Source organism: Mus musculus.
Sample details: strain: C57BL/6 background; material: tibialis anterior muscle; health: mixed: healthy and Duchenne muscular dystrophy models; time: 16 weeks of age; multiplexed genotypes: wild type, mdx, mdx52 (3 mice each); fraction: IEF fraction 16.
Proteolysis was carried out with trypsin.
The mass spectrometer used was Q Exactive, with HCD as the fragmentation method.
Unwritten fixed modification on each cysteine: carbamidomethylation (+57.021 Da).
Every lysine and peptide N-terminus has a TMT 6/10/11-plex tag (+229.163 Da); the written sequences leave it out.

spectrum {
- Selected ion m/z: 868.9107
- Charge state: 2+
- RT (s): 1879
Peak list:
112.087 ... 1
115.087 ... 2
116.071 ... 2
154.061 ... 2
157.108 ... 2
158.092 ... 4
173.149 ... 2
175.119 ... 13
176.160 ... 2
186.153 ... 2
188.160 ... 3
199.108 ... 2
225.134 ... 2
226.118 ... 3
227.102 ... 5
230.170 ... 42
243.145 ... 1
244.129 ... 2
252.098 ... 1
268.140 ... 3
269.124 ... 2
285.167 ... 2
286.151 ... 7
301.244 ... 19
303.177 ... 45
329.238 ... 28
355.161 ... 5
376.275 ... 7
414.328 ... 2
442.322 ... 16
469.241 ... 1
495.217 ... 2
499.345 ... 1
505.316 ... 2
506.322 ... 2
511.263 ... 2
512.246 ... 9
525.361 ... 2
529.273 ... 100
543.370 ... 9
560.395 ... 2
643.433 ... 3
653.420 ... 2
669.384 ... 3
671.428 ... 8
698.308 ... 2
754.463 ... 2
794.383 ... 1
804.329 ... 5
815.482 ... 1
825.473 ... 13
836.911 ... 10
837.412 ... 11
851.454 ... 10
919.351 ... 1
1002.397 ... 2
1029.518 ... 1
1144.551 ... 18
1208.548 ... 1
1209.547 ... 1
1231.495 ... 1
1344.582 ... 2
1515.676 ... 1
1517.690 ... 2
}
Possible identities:
1. VLTQM(+15.99)DCDPEQR 0.99
Modifications: oxidation on M5
Formula: C67[13C]4H118N19[15N]O26S2
Bond coverage: 9 of 11
Organism: Mus musculus
Residues whose order the peaks leave open: C7-D8, P9-E10
Peak labels: 529.273 y4+, 303.177 y2+, 230.170 cleaved tag, 329.238 b1+, 301.244 a1+, 1144.551 b8-CH4SO+, 442.322 b2+, 175.119 y1+, 837.412 p-CH4SO++ isotope, 836.911 p-CH4SO++, 543.370 b3+, 512.246 y4-NH3+, 671.428 b4+, 286.151 y2-NH3+, 227.102 int(PE), 804.329 y6+, 355.161 int(PEQ), 158.092 y1-NH3+, 643.433 a4+, 1344.582 y11-CH4SO+, 199.108 int(PE-CO), 653.420 b4-H2O+, 525.361 b3-H2O+, 285.167 y2-H2O+, 414.328 a2+, 754.463 b5-CH4SO+, 511.263 y4-H2O+, 157.108 y1-H2O+, 1002.397 y8-CH4SO+, 1029.518 b7-CH4SO+, 112.087 imm R-NH3, 1231.495 y10-CH4SO+, 1209.547 b8+ isotope, 1208.548 b8+, 919.351 y7+